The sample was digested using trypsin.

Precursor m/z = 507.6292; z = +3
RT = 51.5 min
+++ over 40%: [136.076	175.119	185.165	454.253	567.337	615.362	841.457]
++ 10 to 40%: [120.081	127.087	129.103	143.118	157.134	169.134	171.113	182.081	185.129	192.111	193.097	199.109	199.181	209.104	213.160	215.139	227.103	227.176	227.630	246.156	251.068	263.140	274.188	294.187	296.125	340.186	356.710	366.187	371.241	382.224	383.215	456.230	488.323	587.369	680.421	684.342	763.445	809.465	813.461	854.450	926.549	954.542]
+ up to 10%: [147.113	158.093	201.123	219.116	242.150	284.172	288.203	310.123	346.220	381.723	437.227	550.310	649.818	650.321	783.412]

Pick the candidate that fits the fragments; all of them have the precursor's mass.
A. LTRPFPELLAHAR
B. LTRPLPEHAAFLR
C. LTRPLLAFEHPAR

A, namely LTRPFPELLAHAR. b and y ions matched: 16 for A, 4 for B and 4 for C.

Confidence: confident, 99%
Fragment assignments: 120.081 = immonium F, 157.134 = LA-CO internal, 158.093 = y1-NH3, 175.119 = y1, 185.129 = LA internal, 192.111 = y3 2+, 199.109 = PE-CO internal, 199.181 = LL-CO internal, 209.104 = AH internal, 215.139 = b2, 219.116 = y4-NH3 2+, 227.103 = PE internal, 227.176 = LL internal, 227.630 = y4 2+, 246.156 = y2, 284.172 = y5 2+, 340.186 = PEL internal, 356.710 = b6 2+, 366.187 = y3-NH3, 371.241 = b3, 383.215 = y3, 437.227 = y4-NH3, 454.253 = y4, 550.310 = y5-NH3, 567.337 = y5, 587.369 = a5, 615.362 = b5, 680.421 = y6, 809.465 = y7, 813.461 = a7, 841.457 = b7, 926.549 = a8, 954.542 = b8